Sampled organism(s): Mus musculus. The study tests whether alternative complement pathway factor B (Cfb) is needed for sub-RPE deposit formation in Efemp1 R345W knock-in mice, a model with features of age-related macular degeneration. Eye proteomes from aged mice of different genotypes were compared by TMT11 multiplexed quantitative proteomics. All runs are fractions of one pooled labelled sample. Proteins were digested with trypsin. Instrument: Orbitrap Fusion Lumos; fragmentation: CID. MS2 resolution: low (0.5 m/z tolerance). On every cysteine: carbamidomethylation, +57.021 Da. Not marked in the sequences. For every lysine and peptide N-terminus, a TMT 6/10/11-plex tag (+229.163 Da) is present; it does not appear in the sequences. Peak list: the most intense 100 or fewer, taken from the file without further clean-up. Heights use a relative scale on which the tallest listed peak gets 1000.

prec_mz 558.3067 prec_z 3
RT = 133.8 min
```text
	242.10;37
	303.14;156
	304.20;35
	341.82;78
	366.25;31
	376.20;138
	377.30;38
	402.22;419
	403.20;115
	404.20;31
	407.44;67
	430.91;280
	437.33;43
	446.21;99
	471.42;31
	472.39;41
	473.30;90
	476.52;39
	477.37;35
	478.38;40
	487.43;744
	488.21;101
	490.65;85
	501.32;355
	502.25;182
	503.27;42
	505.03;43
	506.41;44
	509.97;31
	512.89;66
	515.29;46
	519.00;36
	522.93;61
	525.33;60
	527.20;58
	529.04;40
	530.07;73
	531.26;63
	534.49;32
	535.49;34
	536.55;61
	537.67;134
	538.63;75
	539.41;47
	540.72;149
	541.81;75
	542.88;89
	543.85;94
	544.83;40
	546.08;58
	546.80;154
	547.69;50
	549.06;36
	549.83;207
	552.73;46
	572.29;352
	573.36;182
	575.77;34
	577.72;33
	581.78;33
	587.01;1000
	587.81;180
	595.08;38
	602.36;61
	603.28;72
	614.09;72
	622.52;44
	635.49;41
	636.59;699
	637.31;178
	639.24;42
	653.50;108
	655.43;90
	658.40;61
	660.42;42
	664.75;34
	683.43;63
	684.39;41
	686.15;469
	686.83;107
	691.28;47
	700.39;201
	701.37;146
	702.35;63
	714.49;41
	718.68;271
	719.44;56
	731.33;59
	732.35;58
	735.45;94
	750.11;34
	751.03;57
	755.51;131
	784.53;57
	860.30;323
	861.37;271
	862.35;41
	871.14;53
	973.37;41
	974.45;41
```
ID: TAAEEELQAVVQR (0.99)
Modifications: only the fixed ones | Formula: C68[13C]4H122N19[15N]O25 | Calculated monoisotopic mass: 1671.8995 Da | Precursor mass error: -0.7 ppm | Matched intensity: 45% | Cleavages seen: 8 of 12 | Source protein: Golgb1 protein (Golgb1, B2RWW2) | Protein's organism: Mus musculus | Order taken from the database: T1-A3, Q12-R13
Fragment ions: y2 = 303.14 | y3 or b2 = 402.22 | b6^2+ = 430.91 | b3 = 473.30 | b7^2+ = 487.43 | y4 = 501.32 | y5 = 572.29 | b9^2+ = 587.01 | b4 = 602.36 | y11^2+ or b10^2+ = 636.59 | b11^2+ = 686.15 | y6 = 700.39 | b5 = 731.33 | b6 = 860.30